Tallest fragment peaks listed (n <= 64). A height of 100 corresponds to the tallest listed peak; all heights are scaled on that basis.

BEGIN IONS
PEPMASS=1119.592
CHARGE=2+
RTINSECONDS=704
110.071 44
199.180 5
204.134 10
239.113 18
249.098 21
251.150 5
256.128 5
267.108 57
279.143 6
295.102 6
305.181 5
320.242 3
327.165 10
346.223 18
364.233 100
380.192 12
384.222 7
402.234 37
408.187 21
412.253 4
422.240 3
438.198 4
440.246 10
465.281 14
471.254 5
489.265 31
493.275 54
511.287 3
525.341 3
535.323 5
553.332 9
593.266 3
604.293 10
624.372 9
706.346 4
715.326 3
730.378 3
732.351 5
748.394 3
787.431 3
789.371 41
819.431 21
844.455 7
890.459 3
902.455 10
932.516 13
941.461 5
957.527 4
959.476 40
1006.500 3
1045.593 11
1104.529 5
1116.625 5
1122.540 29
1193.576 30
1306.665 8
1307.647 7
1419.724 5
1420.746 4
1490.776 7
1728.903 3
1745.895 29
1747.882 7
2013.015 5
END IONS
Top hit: LIHEPSAALLAYGIGQDSPTGK (0.99)
Theoretical neutral mass: 2237.1692 Da
Matched intensity: 85%
Bond coverage: 17 of 21
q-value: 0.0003
Ion assignments: 204.134 -> y2+ +GK, 305.181 -> y3+ +T, 402.234 -> y4+ +P, 489.265 -> y5+ +S, 604.293 -> y6+ +D, 732.351 -> y7+ +Q, 789.371 -> y8+ +G, 902.455 -> y9+ +I, 959.476 -> y10+ +G, 1122.540 -> y11+ +Y, 1193.576 -> y12+ +A, 1306.665 -> y13+ +L, 1490.776 -> y15+ +AL, 1745.895 -> y18+ +PSA, 1006.500 -> y20++ +HE, 364.233 -> b3+ +LIH, 493.275 -> b4+ +E, 748.394 -> b7+ +PSA, 819.431 -> b8+ +A, 932.516 -> b9+ +L, 1045.593 -> b10+ +L, 384.222 -> y4-H2O+, 471.254 -> y5-H2O+, 715.326 -> y7-NH3+, 941.461 -> y10-H2O+, 1104.529 -> y11-H2O+, 346.223 -> b3-H2O+, 199.180 -> a2+, 465.281 -> a4+, 239.113 -> int HE-CO, 249.098 -> int HE-H2O, 251.150 -> int IH, 256.128 -> int PSA, 267.108 -> int HE, 327.165 -> int PSAA, 380.192 -> int IHE, 440.246 -> int PSAAL, 553.332 -> int PSAALL, 110.071 -> immonium H

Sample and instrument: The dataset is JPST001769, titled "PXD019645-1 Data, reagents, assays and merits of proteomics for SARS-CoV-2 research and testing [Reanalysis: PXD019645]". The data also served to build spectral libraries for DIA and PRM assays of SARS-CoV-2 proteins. Digestion enzyme: trypsin. Acquisition was done on Orbitrap Fusion Lumos.